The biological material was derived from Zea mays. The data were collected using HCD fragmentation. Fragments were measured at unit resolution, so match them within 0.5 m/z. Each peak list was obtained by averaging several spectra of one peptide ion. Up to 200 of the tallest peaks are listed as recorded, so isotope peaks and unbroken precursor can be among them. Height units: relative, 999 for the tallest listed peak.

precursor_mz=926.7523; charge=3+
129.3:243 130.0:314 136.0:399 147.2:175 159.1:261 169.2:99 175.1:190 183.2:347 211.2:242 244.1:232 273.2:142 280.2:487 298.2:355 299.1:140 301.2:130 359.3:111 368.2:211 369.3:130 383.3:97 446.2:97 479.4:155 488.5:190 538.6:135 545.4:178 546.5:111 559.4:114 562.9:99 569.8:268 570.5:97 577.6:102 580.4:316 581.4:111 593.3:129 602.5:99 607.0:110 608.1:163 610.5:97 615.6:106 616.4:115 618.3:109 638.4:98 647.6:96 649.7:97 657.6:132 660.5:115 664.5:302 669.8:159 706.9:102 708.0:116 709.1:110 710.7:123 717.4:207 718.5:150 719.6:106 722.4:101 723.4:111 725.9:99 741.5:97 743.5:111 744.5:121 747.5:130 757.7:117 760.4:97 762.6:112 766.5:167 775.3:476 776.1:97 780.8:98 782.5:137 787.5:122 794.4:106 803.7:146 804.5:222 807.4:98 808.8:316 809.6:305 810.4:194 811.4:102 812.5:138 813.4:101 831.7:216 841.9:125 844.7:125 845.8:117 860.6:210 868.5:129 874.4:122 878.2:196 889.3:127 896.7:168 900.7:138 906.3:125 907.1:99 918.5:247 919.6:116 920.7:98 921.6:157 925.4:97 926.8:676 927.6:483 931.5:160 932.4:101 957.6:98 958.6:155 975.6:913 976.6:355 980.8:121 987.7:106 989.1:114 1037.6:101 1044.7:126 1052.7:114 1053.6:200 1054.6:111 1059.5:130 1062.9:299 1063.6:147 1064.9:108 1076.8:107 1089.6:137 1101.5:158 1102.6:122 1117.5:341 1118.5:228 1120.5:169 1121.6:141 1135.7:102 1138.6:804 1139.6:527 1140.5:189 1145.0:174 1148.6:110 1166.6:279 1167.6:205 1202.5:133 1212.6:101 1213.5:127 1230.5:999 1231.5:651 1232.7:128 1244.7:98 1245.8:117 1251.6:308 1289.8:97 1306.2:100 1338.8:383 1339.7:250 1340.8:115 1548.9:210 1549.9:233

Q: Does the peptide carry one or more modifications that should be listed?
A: Yes, this peptide carries oxidation on M4.

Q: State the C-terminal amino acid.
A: K, that is, lysine.

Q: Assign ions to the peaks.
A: 147.2 [y_1]; 580.4 [y_6]; 717.4 [y_7]; 804.5 [y_8]; 918.5 [y_9]; 975.6 [y_10]; 1138.6 [y_11]; 1251.6 [y_12]; 1338.8 [y_13]; 669.8 [y_13^2+]; 1548.9 [y_15]; 775.3 [y_15^2+]; 831.7 [y_16^2+]; 244.1 [b_3]; 593.3 [b_6]; 874.4 [b_9]; 1117.5 [b_11]; 559.4 [b_11^2+]; 1230.5 [b_12]; 664.5 [b_13^2+]; 1120.5 [y_11-18]; 787.5 [y_8-17 or b_8]; 136.0 [Imm-Y]; 159.1 [Imm-W]; 581.4 [y_6 isotope]; 919.6 [y_9 isotope]; 976.6 [y_10 isotope]; 1118.5 [b_11 isotope]; 1121.6 [y_11-18 isotope]; 1139.6 [y_11 isotope]; 1231.5 [b_12 isotope]; 1339.7 [y_13 isotope]; 1549.9 [y_15 isotope]

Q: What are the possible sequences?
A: DAGM[Oxidation]SDGHSGWLPLSLYGNSHTSSSAK (probable); or DAGMSDGHSGW[Oxidation]LPLSLYGNSHTSSSAK (outside chance)

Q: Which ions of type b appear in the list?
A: b3, b6, b9, b11, b12 and b13.

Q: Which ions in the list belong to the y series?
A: y1, y6, y7, y8, y9, y10, y11, y12, y13, y15 and y16.